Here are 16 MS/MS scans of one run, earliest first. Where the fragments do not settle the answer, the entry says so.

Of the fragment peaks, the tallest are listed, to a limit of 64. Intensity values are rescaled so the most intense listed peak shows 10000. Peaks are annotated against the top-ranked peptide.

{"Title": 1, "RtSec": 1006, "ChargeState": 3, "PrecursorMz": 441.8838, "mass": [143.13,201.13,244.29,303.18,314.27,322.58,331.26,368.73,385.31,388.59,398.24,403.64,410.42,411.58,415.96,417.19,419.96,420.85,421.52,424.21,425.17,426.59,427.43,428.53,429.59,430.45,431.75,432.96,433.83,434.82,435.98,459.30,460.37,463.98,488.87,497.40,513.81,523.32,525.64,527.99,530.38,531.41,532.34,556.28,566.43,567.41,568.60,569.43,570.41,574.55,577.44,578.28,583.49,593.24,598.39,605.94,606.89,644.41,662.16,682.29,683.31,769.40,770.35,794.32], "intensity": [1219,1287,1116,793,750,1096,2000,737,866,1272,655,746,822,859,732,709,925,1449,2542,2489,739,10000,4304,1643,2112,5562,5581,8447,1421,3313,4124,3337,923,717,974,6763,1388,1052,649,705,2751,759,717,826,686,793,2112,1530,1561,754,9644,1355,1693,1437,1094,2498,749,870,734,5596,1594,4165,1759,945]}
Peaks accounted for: y2 (244.29) | y4 (459.30) | y5 (530.38) | y6 (644.41) | y6++ (322.58) | y9++ (497.40) | y10++ (577.44) | b2 (331.26) | b4 (593.24) | b6 (794.32) | a1 (143.13) | a2 (303.18) | precursor-H2O+++ (435.98) | y4 iso1 (460.37) | y5 iso1 (531.41)
Match: [Carbamidomethyl]-IC[Carbamidomethyl]DFSNASKPK [moderate]

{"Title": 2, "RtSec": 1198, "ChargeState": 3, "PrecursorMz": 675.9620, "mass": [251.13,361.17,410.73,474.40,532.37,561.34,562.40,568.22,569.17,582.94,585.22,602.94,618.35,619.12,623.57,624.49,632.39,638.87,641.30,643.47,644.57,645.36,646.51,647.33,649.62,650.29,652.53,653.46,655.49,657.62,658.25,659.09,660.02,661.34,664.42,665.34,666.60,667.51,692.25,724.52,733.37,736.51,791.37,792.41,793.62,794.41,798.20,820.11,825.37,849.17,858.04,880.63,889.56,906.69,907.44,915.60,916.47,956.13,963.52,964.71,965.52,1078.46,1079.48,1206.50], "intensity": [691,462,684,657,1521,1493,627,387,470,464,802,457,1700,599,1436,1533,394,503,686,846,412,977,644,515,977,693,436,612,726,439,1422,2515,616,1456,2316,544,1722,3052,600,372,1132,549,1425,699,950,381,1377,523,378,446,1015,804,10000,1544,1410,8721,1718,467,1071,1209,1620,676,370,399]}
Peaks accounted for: y3 (361.17) | y4 (474.40) | y5 (561.34) | y7 (791.37) | y9 (963.52) | y10 (1078.46) | y11 (1206.50) | y13++ (736.51) | y14++ (793.62) | y15++ (858.04) | y16++ (915.60) | b6 (692.25) | b7++ (410.73) | b9++ (532.37) | b11++ (618.35) | b13++ (733.37) | y8-NH3 (889.56) | a6 (664.42) | y8 or y16-H2O++ (906.69) | y5 iso1 (562.40) | y7 iso1 (792.41) | y10 iso1 (1079.48)
Match: PVDENHQQDGDDDSLVSR [very high]
Formula: C80H124N26O36; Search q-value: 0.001

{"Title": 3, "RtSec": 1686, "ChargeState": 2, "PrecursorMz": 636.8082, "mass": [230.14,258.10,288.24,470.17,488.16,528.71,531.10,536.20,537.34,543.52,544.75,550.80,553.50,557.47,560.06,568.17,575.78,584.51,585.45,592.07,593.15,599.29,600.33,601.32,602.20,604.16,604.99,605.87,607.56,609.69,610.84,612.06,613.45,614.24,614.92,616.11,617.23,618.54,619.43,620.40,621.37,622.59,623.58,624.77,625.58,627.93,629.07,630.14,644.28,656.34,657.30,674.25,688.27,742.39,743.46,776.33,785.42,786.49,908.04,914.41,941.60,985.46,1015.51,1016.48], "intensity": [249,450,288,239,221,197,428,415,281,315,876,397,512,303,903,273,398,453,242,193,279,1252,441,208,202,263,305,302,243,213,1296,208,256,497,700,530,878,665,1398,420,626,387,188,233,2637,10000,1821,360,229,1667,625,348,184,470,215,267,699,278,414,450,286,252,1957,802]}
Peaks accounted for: y2 (288.24) | y5 (599.29) | y6 (656.34) | y7 (785.42) | y8 (914.41) | y9 (1015.51) | b2 (258.10) | b4 (488.16) | b5 (617.23) | b6 (674.25) | b9 (985.46) | b4-H2O (470.17) | a2 (230.14) | precursor-H2O++ (627.93) | y5 iso1 (600.33) | y6 iso1 (657.30) | y7 iso1 (786.49) | y9 iso1 (1016.48)
Match: [Carbamidomethyl]-AETEEGPDVLR [very low]; else AE[Carbamidomethyl]TEEGPDVLR [very low]

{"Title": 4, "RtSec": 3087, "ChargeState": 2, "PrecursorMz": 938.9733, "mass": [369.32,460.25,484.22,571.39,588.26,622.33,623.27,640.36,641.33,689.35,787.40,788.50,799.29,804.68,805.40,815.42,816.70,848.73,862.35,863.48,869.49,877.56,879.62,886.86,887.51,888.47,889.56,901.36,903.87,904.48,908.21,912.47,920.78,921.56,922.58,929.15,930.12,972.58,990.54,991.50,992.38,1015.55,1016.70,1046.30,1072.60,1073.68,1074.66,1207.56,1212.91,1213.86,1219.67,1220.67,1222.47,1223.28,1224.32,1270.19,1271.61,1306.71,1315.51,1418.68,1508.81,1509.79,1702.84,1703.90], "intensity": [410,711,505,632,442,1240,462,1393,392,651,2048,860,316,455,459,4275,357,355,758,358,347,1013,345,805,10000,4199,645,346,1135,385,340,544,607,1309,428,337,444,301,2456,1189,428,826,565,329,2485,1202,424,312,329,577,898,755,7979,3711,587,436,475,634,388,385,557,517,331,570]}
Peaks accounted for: y4 (460.25) | y5 (588.26) | y6 (689.35) | y8 (887.51) | y9 (1015.55) | y10 (1072.60) | y11 (1219.67) | y12 (1306.71) | y14 (1508.81) | b3 (369.32) | b4 (484.22) | b5 (571.39) | b7 (805.40) | b8 (862.35) | b9 (990.54) | y8-H2O (869.49) | y16-NH3 (1703.90) | b6-H2O (640.36) | b7-H2O (787.40) | b9-H2O (972.58) | b12-H2O (1271.61) | precursor-H2O++ (930.12) | b7-H2O iso1 (788.50) | b8 iso1 (863.48) | y8 iso1 (888.47) | b9 iso1 (991.50) | y9 iso1 (1016.70) | y10 iso1 (1073.68) | y11 iso1 (1220.67) | y14 iso1 (1509.79)
Match: [Carbamidomethyl]-VLVDSSFGQPTTQGEVR [moderate]

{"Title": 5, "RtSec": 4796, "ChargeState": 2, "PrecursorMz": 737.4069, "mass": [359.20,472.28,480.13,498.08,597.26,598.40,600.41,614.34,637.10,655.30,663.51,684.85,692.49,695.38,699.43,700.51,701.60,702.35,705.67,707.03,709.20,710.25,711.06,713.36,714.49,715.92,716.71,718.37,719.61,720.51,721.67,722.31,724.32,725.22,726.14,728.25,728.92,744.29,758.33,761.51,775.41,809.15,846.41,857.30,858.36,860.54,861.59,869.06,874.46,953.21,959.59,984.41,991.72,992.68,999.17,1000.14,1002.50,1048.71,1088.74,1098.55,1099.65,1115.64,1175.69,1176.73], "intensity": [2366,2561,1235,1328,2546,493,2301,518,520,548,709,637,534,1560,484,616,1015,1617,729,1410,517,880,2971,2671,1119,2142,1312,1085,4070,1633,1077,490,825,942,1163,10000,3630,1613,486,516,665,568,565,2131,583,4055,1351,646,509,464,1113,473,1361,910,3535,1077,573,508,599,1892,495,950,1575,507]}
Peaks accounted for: y3 (359.20) | y4 (472.28) | y5 (600.41) | y6 (713.36) | y7 (860.54) | y8 (959.59) | y9 (1088.74) | y10 (1175.69) | b5 (614.34) | b6 (761.51) | b7 (874.46) | b8 (1002.50) | b9 (1115.64) | b5-NH3 (597.26) | b6-NH3 (744.29) | b9-NH3 (1098.55) | precursor-H2O++ (728.25) | b5-NH3 iso1 (598.40) | y6 iso1 (714.49) | y7 iso1 (861.59) | b9-NH3 iso1 (1099.65) | y10 iso1 (1176.73)
Match: [Carbamidomethyl]-QLSEVFIQLPSR [moderate]

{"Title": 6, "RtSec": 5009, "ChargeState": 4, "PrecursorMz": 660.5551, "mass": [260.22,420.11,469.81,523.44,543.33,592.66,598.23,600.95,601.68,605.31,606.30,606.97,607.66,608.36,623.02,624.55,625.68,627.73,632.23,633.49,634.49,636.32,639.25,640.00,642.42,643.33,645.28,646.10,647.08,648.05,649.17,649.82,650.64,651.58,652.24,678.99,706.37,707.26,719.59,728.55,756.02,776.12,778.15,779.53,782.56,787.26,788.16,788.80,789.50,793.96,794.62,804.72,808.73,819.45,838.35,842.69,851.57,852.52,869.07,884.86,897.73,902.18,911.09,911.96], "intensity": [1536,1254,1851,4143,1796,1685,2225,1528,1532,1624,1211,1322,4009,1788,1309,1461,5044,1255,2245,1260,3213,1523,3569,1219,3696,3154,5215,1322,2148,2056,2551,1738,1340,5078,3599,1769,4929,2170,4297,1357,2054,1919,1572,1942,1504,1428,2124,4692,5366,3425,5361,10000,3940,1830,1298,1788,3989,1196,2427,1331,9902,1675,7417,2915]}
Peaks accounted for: y2 (260.22) | y5 (605.31) | y6 (706.37) | y7 (819.45) | y9++ (523.44) | y13++ (728.55) | y14++ (778.15) | y15++ (851.57) | y21+++ (808.73) | b8++ (469.81) | b9++ (543.33) | b16++ (911.09) | b16+++ (607.66) | y6 iso1 (707.26)
Match: DTSNHFHVFVGDLSPEITTEDIK + a calcium ion in place of two protons (+37.947 Da) (site open) [high]

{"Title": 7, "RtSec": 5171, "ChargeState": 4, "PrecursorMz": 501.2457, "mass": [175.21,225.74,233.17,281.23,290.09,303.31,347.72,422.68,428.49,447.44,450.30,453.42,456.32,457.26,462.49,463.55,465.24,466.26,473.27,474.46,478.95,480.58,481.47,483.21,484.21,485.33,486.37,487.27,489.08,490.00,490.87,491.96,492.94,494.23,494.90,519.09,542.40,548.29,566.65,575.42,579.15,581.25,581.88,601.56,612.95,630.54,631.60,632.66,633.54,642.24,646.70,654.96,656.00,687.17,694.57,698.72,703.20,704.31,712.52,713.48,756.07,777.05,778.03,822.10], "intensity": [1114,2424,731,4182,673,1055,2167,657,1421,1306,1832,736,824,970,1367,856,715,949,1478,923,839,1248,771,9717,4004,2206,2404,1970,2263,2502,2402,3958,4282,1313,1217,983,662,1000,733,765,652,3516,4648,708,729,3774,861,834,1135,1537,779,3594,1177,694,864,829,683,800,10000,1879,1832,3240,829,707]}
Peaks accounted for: y1 (175.21) | y2 (303.31) | y3 (450.30) | y3++ (225.74) | y4 (579.15) | y4++ (290.09) | y5++ (347.72) | y14++ (822.10) | y16+++ (630.54) | b9++ (483.21) | b12++ (654.96) | b13++ (712.52) | b14++ (777.05) | a2 (233.17) | b11-H2O++ or y15+++ (581.25)
Match: LFVGNLPADITEDEFKR with a calcium ion in place of two protons (+37.947 Da); the site is not settled [high]

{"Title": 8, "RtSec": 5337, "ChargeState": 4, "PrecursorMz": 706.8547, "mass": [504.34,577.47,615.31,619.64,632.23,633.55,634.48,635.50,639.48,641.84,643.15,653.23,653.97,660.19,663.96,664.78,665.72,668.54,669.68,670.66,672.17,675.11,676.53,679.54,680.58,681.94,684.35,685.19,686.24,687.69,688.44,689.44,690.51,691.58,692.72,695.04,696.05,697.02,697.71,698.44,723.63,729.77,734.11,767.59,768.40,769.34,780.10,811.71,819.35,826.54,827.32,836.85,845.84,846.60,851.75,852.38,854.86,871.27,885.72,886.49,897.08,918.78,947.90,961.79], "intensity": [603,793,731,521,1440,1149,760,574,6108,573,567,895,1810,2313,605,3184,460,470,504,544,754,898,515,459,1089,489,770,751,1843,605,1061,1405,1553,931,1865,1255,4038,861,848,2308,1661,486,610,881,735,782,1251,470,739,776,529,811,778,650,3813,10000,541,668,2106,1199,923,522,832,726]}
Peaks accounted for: y4 (504.34) | y5 (632.23) | y6 (769.34) | y7 (826.54) | y12++ (723.63) | y13++ (780.10) | y14++ (836.85) | y19+++ (767.59) | y22+++ (851.75) | y23+++ (885.72) | b13++ (690.51)
Match: GLTPGVIYEGQLISIQQYGHQEVTR + a calcium ion in place of two protons (+37.947 Da) (site open) [high]

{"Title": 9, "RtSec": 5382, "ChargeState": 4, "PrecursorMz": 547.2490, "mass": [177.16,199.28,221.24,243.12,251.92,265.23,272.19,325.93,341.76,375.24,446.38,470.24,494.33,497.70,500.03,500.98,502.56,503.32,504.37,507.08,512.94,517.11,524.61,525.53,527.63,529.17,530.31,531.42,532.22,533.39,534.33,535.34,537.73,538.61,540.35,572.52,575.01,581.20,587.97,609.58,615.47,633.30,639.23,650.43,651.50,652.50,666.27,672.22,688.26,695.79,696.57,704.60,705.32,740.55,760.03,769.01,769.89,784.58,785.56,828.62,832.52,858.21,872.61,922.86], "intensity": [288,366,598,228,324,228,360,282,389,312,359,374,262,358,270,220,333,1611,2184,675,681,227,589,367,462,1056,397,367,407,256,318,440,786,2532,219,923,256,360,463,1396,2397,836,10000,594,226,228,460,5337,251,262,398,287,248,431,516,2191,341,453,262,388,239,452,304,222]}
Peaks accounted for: y3 (375.24) | y4 (446.38) | y5 (503.32) | y6 (650.43) | y15+++ (572.52) | y16+++ (615.47) | y17+++ (639.23) | y18+++ (672.22) | b3 (272.19) | b6 (529.17) | b14++ (769.01) | y6-NH3 or y17-H2O+++ (633.30) | b6 iso1 (530.31) | y6 iso1 (651.50)
Match: GDVAEGDLIEHFSQFGAVEK with a calcium ion in place of two protons (+37.947 Da) (unlocalised) [high]

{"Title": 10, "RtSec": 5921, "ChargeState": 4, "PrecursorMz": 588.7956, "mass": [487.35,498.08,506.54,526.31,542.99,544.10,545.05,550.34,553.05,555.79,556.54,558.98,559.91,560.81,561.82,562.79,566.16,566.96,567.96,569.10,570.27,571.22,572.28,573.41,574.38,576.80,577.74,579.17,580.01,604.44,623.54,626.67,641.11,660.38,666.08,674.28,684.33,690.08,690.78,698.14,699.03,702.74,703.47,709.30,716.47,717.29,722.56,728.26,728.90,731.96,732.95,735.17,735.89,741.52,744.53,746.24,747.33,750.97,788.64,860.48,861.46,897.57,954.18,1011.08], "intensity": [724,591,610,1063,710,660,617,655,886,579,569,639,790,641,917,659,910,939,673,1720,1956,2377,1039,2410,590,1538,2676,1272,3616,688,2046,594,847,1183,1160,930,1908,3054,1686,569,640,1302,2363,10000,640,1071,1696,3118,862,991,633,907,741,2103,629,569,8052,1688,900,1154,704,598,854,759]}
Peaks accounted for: y6 (674.28) | y7 (860.48) | y10++ (641.11) | y11++ (684.33) | y13++ (788.64) | y15+++ (623.54) | y17+++ (709.30) | b11++ (690.08) | b15++ (954.18) | b12++ or y18+++ (747.33) | y7 iso1 (861.46)
Match: LNEQYEHASIH[Carbamidomethyl]LWDLLEGK [very low]; else LNEQYEH[Carbamidomethyl]ASIHLWDLLEGK [very low]; else [Carbamidomethyl]-LNEQYEHASIHLWDLLEGK [very low]

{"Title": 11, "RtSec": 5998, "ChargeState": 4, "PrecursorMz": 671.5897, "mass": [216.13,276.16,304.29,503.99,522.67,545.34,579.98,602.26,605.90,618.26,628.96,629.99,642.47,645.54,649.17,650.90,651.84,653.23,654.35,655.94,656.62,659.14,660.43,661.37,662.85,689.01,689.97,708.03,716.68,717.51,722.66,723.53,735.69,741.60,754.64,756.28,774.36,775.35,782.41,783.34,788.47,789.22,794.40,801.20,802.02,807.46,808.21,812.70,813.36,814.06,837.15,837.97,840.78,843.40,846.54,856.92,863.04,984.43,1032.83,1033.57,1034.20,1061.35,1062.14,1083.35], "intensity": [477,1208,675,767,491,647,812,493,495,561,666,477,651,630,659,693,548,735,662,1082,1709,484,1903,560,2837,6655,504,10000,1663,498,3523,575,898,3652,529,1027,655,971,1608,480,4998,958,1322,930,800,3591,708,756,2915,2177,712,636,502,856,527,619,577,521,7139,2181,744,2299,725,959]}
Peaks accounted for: y18++ (1061.35) | y18+++ (708.03) | y19+++ (741.60) | y21+++ (813.36) | b6 (660.43) | b7 (775.35) | b5-H2O (545.34) | b6 iso1 (661.37)
Match: VFNTTPDDLDLH[Carbamidomethyl]VIYDVSHNIAK [very low]; else VFNTTPDDLDLHVIYDVSH[Carbamidomethyl]NIAK [very low]; else [Carbamidomethyl]-VFNTTPDDLDLHVIYDVSHNIAK [very low]; else VFNTTPDDLD[Carbamidomethyl]LHVIYDVSHNIAK [very low]

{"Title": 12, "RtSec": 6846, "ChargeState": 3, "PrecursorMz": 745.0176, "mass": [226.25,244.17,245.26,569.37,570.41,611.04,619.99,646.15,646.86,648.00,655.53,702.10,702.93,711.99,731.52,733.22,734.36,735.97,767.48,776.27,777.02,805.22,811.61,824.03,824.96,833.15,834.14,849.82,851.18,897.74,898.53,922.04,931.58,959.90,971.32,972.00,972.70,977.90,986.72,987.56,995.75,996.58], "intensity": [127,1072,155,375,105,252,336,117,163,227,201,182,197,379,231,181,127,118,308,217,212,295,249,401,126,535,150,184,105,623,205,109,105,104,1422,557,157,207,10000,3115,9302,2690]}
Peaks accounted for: y2 (244.17) | y5 (569.37) | y7 (811.61) | y13++ (731.52) | y14++ (805.22) | y16++ (897.74) | y17++ (971.32) | b11++ (655.53) | b12++ (711.99) | b14++ (833.15) | b13-H2O++ (767.48) | b14-H2O++ (824.03) | b17-H2O++ (986.72) | y9 or b17++ (995.75) | y5 iso1 (570.41)
Match: EYFGQFGEIEAIELPIDPK, carrying a calcium ion in place of two protons (+37.947 Da) at an undetermined site [high]

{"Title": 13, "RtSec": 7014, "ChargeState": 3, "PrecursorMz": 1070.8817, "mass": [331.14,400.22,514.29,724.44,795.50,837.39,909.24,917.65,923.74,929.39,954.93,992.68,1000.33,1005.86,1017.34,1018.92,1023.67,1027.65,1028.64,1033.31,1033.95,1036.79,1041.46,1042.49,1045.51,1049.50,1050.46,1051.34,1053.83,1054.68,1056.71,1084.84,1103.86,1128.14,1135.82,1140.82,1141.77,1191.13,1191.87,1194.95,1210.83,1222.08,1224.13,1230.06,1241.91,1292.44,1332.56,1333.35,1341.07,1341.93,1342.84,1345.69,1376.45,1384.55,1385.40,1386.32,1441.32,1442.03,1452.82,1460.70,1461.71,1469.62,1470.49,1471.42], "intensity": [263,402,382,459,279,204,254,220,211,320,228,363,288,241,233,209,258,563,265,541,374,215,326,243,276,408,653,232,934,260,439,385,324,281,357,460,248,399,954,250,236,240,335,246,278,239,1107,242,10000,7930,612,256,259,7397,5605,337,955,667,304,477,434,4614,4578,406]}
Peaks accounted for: y5 (514.29) | y7 (724.44) | y8 (795.50) | y12 (1345.69) | y20++ (1140.82) | y21++ (1191.13) | y22++ (1241.91) | y24++ (1341.07) | y25++ (1384.55) | y27++ (1469.62) | b3 (331.14) | y4-NH3 (400.22) | y24-NH3++ (1332.56)
Match: IC[Carbamidomethyl]GLSPTTTLAIYFEVVNQH[Carbamidomethyl]NAPIPQGGR [moderate]

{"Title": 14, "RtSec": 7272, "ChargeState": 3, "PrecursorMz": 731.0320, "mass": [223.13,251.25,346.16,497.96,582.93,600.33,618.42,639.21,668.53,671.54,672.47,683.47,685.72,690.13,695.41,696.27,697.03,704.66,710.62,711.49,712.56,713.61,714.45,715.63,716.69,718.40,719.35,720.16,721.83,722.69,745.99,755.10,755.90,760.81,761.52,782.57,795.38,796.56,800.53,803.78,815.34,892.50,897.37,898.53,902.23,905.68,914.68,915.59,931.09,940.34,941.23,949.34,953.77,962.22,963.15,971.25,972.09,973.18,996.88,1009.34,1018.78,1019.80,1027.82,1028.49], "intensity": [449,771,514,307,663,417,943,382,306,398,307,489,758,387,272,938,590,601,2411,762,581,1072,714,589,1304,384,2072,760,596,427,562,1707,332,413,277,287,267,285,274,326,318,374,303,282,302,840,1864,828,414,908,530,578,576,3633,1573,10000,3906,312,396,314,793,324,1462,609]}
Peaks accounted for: y6 (671.54) | y7 (800.53) | y13++ (704.66) | y14++ (755.10) | y18++ (971.25) | b2 (251.25) | b6 (683.47) | b11++ (582.93) | b15++ (796.56) | y7-H2O (782.57) | y17-H2O++ (905.68) | y18-H2O++ (962.22) | b13++ or y13-NH3++ (696.27) | y8 or y17++ (914.68) | y9 or y19++ (1027.82)
Match: HILGFDTGDAVLNEAAQILR and a calcium ion in place of two protons (+37.947 Da), position not fixed by the fragments [high]

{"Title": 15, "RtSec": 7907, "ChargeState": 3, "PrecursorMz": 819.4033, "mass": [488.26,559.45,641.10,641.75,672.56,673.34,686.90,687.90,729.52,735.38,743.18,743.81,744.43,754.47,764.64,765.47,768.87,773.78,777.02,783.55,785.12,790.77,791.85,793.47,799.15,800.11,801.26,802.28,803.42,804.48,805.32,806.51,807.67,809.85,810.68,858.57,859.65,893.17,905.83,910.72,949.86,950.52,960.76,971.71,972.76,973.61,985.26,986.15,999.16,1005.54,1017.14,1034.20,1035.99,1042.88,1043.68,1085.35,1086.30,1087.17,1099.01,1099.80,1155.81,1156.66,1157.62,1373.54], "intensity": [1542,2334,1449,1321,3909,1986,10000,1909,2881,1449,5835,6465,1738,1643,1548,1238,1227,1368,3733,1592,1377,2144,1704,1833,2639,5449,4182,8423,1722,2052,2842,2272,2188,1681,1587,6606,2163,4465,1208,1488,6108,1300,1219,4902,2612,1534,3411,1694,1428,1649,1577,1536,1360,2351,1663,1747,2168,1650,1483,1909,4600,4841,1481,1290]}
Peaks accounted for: y4 (488.26) | y5 (559.45) | y6 (672.56) | y7 (858.57) | y8 (971.71) | y18++ (1086.30) | b11++ (686.90) | b12++ (743.81) | b13++ (800.11) | b14++ (893.17) | b16++ (985.26) | b18++ (1099.01) | b19++ (1155.81) | b15++ or y15++ (949.86) | y17++ or b17++ (1042.88) | y7 iso1 (859.65) | y8 iso1 (972.76)
Match: [Carbamidomethyl]-LDSNALHC[Carbamidomethyl]DC[Carbamidomethyl]EILWLADLLK [low]; else LD[Carbamidomethyl]SNALHC[Carbamidomethyl]DC[Carbamidomethyl]EILWLADLLK [very low]

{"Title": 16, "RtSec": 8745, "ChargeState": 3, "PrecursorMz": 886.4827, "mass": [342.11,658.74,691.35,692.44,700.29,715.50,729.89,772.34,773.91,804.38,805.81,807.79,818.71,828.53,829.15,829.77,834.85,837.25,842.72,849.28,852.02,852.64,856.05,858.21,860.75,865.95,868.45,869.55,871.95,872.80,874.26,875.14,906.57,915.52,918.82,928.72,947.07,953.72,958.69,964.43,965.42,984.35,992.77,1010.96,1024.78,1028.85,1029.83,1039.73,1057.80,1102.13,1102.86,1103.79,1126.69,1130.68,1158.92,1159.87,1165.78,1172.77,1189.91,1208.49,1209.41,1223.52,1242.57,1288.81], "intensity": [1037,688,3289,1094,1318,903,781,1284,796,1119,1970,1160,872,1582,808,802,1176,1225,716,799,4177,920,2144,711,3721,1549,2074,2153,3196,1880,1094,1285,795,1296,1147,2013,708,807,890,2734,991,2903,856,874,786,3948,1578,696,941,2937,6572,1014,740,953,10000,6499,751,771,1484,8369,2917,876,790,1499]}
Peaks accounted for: y11++ (658.74) | y12++ (715.50) | y13++ (772.34) | y15++ (871.95) | y16++ (928.72) | y17++ (964.43) | y18++ (1028.85) | y19++ (1102.13) | y20++ (1158.92) | y21++ (1208.49) | b3 (342.11) | b8 (915.52) | b15++ (865.95) | b22++ (1242.57) | y14++ or b22+++ (828.53)
Match: [Carbamidomethyl]-NAVLFEAISLIIHHDSEPNLLVR [very low]

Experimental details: The sample originates from Rattus norvegicus. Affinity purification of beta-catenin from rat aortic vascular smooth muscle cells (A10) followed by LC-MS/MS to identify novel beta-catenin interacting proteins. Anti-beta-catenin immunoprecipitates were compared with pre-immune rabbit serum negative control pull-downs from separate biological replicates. Sample conditions: strain: A10 (ATCC CRL-1476); material: aortic vascular smooth muscle cells; medium: high glucose DMEM with 10% fetal bovine serum; treatment: anti-beta-catenin antibody pull-down; extract: immunoprecipitate eluate. The peptides result from digestion with trypsin. Instrument: LTQ Orbitrap Elite; fragmentation: CID. MS2 resolution: low (0.5 m/z tolerance).